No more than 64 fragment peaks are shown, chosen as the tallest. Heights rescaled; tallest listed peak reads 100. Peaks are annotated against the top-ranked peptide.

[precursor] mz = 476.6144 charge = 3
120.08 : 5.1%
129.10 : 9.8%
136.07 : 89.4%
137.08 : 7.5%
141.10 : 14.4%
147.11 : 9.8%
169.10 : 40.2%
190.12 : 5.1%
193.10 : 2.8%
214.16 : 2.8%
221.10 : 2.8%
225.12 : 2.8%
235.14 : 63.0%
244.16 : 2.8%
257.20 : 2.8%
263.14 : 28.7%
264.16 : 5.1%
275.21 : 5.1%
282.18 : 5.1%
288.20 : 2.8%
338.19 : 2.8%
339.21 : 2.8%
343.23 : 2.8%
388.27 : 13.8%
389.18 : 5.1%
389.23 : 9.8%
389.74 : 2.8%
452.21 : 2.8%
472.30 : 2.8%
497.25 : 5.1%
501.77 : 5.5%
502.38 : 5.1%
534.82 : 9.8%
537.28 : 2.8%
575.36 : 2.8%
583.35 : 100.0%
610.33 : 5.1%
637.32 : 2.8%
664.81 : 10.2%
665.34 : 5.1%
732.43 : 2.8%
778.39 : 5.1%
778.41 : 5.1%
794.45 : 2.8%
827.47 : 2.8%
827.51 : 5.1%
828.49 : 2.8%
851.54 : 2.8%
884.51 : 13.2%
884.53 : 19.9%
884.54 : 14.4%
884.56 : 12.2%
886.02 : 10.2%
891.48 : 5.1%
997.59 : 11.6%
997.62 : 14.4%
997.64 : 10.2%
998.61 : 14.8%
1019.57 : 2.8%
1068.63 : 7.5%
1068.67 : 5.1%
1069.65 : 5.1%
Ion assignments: 147.11 -> y1, 275.21 -> y2, 388.27 -> y3, 827.51 -> y6, 884.53 -> y7, 997.62 -> y8, 1068.63 -> y9, 534.82 -> y9(2+), 583.35 -> y10(2+), 389.23 -> y10(3+), 263.14 -> b2, 129.10 -> y1-18, 257.20 -> y2-18, 235.14 -> a2, 141.10 -> int(PA-28), 169.10 -> int(PA), 282.18 -> int(PAI), 136.07 -> Y immonium, 137.08 -> Y immonium 13C, 998.61 -> y8 13C, 1069.65 -> y9 13C
Interpretation: YVPAIGYYILKK 99%
Modified residues: none
Calculated mass: 1426.8224 Da
Precursor mass error: -0.7 ppm
Backbone bonds with an ion: 8 of 11
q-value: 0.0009
Observed mass: 1426.821 Da

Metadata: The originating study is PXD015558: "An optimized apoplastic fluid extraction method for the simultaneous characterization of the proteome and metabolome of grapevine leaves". Sample: Vitis vinifera. Sample conditions: material: leaf apoplastic fluid; extract: apoplastic proteins, methanol/ammonium acetate precipitated, in-gel trypsin digest. Cleavage enzyme: trypsin. The experiment used TripleTOF 6600 as its mass spectrometer.